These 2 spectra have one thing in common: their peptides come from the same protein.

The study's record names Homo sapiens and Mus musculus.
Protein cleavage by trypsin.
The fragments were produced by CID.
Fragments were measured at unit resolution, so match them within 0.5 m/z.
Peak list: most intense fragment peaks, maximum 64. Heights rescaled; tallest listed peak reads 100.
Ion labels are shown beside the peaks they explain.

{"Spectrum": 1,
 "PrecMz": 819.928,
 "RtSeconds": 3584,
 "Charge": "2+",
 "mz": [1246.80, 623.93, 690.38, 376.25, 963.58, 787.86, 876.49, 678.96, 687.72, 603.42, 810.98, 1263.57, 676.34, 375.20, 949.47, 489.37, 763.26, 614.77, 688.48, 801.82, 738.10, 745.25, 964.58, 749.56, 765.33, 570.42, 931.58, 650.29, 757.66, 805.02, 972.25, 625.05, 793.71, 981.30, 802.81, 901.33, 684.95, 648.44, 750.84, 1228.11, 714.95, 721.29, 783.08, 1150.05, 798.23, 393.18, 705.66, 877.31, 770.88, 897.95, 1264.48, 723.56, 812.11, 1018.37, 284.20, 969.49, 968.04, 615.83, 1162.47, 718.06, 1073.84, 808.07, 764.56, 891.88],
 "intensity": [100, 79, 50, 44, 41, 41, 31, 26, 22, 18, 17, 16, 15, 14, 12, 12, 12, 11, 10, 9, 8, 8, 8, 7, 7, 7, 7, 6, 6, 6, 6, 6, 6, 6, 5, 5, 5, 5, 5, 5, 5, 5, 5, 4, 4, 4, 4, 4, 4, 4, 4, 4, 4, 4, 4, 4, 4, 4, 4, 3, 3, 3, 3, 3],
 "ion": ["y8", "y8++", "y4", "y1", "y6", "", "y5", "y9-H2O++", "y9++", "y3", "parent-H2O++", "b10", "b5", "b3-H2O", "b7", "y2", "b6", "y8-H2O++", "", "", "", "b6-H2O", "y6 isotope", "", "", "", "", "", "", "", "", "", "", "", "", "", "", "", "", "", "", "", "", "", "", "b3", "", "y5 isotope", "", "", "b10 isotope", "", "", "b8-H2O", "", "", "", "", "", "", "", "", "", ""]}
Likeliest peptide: YTQPWSWSNIK[TMT6plex] - 0.99

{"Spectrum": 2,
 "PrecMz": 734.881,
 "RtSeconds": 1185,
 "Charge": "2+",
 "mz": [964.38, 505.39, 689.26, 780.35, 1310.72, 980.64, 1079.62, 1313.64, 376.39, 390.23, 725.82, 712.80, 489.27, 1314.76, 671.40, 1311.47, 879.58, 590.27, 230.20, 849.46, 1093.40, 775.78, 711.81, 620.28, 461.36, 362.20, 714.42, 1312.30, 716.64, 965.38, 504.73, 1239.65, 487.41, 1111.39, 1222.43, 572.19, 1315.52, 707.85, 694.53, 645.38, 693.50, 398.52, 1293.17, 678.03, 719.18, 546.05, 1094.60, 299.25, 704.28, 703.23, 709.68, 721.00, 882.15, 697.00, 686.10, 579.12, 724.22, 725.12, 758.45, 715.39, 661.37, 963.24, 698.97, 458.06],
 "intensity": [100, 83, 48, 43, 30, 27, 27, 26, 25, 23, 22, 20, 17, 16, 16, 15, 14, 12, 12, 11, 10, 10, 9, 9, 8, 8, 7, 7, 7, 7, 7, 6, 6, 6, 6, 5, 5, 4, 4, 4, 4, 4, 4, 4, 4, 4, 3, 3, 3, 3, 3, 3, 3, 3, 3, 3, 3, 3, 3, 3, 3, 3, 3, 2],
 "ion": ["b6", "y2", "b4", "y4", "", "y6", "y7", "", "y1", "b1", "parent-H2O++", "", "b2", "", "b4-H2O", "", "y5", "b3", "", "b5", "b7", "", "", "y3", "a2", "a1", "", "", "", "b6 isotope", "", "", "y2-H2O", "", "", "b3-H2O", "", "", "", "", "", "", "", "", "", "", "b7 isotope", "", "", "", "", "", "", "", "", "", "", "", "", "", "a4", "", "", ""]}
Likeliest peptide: [TMT6plex]-C[Carbamidomethyl]VTVC[Carbamidomethyl]DEK[TMT6plex] - 0.99

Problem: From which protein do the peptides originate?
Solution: Intermembrane lipid transfer protein VPS13C (Vps13c, Q8BX70, Mus musculus).